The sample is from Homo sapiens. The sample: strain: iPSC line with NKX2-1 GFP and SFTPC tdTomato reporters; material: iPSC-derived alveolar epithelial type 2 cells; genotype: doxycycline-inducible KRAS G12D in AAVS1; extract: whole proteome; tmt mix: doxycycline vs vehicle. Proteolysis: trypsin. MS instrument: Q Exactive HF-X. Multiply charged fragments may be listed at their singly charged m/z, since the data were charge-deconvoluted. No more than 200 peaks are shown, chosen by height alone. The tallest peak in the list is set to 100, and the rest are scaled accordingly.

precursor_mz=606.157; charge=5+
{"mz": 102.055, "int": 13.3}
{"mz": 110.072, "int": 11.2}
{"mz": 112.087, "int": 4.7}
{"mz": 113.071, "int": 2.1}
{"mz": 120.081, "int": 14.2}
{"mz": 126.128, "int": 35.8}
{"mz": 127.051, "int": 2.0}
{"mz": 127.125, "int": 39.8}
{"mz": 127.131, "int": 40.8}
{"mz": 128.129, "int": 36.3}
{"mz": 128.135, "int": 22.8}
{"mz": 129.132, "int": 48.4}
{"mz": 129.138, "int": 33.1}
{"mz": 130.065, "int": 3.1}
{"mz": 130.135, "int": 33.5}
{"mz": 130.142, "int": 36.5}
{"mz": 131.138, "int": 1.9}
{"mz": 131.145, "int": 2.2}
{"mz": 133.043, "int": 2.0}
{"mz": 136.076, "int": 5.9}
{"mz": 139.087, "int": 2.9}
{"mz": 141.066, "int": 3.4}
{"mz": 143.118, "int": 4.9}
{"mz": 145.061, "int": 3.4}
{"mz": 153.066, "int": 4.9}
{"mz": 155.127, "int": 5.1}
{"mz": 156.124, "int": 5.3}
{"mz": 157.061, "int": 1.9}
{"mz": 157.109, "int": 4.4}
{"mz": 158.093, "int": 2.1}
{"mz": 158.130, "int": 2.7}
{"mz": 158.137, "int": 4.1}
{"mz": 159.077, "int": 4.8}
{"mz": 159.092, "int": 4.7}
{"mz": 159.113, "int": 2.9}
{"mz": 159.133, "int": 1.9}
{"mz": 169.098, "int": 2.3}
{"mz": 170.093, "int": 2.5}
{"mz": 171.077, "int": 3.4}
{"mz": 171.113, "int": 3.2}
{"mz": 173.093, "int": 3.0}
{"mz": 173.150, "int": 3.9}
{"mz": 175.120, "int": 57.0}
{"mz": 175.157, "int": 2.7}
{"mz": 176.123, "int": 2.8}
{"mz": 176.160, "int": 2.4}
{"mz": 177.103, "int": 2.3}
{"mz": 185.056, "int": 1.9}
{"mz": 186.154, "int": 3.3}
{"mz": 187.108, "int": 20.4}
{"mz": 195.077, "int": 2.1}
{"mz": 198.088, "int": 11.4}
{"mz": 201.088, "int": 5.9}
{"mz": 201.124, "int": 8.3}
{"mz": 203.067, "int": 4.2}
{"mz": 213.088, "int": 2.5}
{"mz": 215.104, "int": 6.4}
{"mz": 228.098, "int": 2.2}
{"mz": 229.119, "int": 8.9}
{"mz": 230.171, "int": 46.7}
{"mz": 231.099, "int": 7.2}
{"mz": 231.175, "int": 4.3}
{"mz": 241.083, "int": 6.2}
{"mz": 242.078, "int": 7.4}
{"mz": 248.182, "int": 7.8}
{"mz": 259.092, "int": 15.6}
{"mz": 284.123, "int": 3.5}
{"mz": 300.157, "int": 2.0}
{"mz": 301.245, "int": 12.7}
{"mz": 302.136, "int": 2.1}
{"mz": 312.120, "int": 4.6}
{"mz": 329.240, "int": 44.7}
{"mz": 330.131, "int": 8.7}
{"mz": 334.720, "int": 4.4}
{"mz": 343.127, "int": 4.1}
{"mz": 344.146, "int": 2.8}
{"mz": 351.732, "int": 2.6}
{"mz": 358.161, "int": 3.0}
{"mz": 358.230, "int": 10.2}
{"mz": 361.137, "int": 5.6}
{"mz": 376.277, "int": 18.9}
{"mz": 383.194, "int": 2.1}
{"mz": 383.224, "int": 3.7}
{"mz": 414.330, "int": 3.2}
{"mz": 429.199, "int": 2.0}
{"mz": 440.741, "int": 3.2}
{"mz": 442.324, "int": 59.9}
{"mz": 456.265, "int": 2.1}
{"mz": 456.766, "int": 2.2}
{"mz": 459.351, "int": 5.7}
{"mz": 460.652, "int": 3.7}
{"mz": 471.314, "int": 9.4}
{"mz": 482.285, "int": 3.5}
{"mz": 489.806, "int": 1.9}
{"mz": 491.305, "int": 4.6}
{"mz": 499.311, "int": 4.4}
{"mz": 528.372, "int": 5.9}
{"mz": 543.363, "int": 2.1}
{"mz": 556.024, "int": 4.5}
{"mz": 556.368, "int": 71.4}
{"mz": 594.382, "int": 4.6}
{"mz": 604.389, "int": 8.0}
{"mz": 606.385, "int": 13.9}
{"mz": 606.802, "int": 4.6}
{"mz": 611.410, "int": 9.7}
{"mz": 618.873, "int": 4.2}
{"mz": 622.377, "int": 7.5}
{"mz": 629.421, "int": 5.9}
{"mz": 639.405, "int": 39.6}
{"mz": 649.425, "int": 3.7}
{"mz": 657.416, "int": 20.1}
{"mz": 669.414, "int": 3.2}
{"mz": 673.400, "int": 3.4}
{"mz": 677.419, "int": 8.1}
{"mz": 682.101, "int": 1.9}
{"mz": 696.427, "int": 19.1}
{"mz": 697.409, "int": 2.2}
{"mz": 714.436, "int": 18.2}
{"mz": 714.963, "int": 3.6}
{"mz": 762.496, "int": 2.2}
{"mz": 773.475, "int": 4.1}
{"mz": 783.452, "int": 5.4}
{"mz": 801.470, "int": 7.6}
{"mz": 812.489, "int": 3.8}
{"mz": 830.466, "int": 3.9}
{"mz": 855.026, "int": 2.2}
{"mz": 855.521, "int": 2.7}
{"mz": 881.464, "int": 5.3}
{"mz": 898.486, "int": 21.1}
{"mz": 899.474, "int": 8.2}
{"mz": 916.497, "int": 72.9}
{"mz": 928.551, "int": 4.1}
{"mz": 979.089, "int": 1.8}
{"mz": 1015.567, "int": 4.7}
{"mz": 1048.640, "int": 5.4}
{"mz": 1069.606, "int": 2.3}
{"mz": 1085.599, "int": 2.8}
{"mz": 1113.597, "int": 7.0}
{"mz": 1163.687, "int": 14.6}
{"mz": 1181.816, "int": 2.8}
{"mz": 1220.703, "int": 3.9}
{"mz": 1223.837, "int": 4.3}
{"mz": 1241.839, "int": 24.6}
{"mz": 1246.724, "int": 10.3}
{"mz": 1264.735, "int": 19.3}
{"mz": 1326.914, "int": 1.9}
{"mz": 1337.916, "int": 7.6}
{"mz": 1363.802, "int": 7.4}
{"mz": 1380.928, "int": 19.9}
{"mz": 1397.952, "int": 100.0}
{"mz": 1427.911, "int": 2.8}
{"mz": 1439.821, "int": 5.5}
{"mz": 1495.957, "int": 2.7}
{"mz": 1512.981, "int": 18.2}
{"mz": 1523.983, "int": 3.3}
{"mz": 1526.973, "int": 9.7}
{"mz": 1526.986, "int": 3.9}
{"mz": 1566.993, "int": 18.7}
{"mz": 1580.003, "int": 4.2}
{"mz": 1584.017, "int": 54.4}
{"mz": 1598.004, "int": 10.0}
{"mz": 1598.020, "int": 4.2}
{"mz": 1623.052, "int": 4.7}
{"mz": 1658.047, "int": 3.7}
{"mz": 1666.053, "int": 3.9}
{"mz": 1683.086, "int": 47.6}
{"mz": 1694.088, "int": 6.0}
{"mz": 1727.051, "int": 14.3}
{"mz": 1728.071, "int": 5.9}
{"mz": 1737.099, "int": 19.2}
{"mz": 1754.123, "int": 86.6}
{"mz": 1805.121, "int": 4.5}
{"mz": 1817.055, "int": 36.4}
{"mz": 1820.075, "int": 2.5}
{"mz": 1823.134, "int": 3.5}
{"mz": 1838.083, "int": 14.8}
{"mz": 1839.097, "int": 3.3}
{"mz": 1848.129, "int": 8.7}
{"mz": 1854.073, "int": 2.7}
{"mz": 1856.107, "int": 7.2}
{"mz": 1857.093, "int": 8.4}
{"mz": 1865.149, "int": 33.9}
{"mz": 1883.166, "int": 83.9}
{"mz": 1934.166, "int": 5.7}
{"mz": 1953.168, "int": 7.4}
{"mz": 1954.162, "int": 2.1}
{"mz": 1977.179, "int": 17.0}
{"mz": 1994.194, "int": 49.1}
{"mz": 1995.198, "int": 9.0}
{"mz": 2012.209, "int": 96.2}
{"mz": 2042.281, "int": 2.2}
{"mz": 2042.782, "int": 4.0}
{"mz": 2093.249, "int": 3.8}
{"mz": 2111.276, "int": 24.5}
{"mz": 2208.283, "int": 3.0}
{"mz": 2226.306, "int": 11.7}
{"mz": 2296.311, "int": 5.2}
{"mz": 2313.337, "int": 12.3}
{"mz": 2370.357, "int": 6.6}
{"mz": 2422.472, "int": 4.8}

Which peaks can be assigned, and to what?
  175.120 y1 +R
  499.311 y4 +PAR
  1326.914 y7 +LK(tmt)K(tmt)
  1397.952 y8 +A
  1512.981 y9 +D
  1584.017 y10 +A
  1683.086 y11 +V
  1754.123 y12 +A
  1883.166 y13 +E
  2012.209 y14 +E
  2111.276 y15 +V
  2226.306 y16 +D
  2313.337 y17 +S
  2370.357 y18 +G
  329.240 b1 +(tmt)-V
  442.324 b2 +L
  556.368 b3 +N
  657.416 b4 +T
  714.436 b5 +G
  801.470 b6 +S
  916.497 b7 +D
  1015.567 b8 +V
  1264.735 b18 2+
  157.109 y1-H2O
  158.093 y1-NH3
  482.285 y4-NH3
  1380.928 y8-NH3
  1495.957 y9-NH3
  1566.993 y10-NH3
  1666.053 y11-NH3
  1737.099 y12-NH3
  1865.149 y13-H2O
  1994.194 y14-H2O
  2208.283 y16-H2O
  2296.311 y17-NH3
  639.405 b4-H2O
  696.427 b5-H2O
  697.409 b5-NH3
  783.452 b6-H2O
  898.486 b7-H2O
  899.474 b7-NH3
  301.245 a1
  414.330 a2
  528.372 a3
  629.421 a4
  773.475 a6
  127.051 int. GS-H2O
  141.066 int. TG-H2O
  143.118 int. AV-CO
  145.061 int. GS
  159.077 int. TG
  169.098 int. PA
  171.113 int. AV
  173.093 int. EA-CO
  185.056 int. SD-H2O
  187.108 int. DV-CO
  201.088 int. EA
  201.124 int. VE-CO
  203.067 int. SD
  215.104 int. DV
  229.119 int. VE
  231.099 int. EE-CO
  241.083 int. EE-H2O
  259.092 int. EE
  284.123 int. SDV-H2O
  300.157 int. EAV
  302.136 int. SDV
  312.120 int. EEA-H2O
  330.131 int. EEA
  344.146 int. DVE
  358.161 int. VEE
  361.137 int. TGSD
  429.199 int. VEEA
  102.055 imm. E
  112.087 imm. R-NH3
  230.171 intact tag
  126.128 reporter ion
  127.125 reporter ion
  127.131 reporter ion
  128.129 reporter ion
  128.135 reporter ion
  129.132 reporter ion
  129.138 reporter ion
  130.135 reporter ion
  130.142 reporter ion
  131.138 reporter ion
  131.145 reporter ion
  176.123 y1 isotope
  231.175 intact tag isotope
  1995.198 y14-H2O isotope

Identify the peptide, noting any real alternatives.
1. (tmt)-VLNTGSDVEEAVADALK(tmt)K(tmt)PARR | 0.99

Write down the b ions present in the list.
b1, b2, b3, b4, b5, b6, b7, b8 and b18.

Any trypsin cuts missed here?
Missed after K17 and R21; count 2.